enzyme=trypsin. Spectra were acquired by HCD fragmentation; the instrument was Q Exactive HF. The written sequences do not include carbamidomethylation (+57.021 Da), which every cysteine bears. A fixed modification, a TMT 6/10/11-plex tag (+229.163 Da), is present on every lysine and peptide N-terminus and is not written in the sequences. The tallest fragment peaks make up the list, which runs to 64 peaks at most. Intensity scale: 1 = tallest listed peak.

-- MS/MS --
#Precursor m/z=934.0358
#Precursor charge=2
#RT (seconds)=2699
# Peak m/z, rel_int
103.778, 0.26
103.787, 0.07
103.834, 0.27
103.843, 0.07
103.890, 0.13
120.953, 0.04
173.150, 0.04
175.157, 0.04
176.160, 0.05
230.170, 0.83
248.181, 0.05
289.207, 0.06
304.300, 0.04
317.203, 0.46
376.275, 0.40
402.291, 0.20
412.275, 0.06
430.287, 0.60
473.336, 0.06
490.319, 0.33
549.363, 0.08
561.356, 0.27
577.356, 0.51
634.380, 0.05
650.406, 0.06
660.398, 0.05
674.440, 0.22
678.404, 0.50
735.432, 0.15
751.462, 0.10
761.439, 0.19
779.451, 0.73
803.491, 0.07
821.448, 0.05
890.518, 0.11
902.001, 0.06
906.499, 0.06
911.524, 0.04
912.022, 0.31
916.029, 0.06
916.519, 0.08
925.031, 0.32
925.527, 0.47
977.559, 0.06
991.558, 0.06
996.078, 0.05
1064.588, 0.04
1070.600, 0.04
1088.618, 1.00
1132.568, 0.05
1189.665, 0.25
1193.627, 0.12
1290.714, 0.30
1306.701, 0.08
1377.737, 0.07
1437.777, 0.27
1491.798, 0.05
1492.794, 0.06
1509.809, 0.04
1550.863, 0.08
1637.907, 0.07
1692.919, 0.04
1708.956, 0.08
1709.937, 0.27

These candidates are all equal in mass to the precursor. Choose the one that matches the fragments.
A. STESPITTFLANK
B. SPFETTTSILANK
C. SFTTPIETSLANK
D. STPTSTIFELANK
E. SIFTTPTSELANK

E (SIFTTPTSELANK). Count the b and y ions that match: 10 for A, 10 for B, 11 for C, 12 for D and 23 for E.

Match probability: 0.99
What each peak is: [(230.170, "intact tag"), (289.207, "a1+"), (317.203, "b1+"), (376.275, "y1+"), (402.291, "a2+"), (412.275, "b2-H2O+"), (430.287, "b2+"), (490.319, "y2+"), (549.363, "a3+"), (561.356, "y3+"), (577.356, "b3+"), (650.406, "a4+"), (660.398, "b4-H2O+"), (674.440, "y4+"), (678.404, "b4+"), (761.439, "b5-H2O+"), (779.451, "b5+"), (803.491, "y5+"), (890.518, "y6+"), (925.031, "precursor-H2O++"), (925.527, "precursor-NH3++"), (977.559, "b7+"), (991.558, "y7+"), (1064.588, "b8+"), (1070.600, "y8-H2O+"), (1088.618, "y8+"), (1189.665, "y9+"), (1193.627, "b9+"), (1290.714, "y10+"), (1306.701, "b10+"), (1377.737, "b11+"), (1437.777, "y11+"), (1491.798, "b12+"), (1492.794, "b12+ isotope"), (1550.863, "y12+")]